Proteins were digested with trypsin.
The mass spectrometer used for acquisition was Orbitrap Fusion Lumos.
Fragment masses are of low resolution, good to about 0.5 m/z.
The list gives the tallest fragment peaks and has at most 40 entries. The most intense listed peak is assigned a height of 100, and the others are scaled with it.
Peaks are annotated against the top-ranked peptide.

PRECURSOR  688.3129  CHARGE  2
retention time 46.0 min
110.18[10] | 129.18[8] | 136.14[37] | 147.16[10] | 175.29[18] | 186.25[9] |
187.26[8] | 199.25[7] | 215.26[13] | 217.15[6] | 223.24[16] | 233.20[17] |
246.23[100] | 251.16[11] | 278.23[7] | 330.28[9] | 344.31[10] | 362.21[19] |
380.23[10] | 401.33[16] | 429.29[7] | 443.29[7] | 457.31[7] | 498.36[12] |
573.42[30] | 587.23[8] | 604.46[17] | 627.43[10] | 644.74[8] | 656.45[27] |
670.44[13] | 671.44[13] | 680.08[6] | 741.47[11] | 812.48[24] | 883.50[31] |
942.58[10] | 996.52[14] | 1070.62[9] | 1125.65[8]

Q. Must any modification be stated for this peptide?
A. No, nothing to report.

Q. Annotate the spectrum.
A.
m/z 147.16: y1
m/z 278.23: y2
m/z 498.36: y4
m/z 627.43: y5
m/z 741.47: y6
m/z 812.48: y7
m/z 883.50: y8
m/z 996.52: y9
m/z 1125.65: y10
m/z 251.16: b2
m/z 380.23: b3
m/z 129.18: y1-H2O
m/z 233.20: b2-H2O
m/z 362.21: b3-H2O
m/z 223.24: a2

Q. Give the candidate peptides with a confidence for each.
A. YSELAANEGYMK (confidence 99%)

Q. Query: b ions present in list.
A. b2 and b3.

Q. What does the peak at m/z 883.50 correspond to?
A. At m/z 883.50 the ion is y8, which denotes the last 8 residues (AANEGYMK), charge 1+.

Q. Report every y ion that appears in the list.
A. y1, y2, y4, y5, y6, y7, y8, y9 and y10.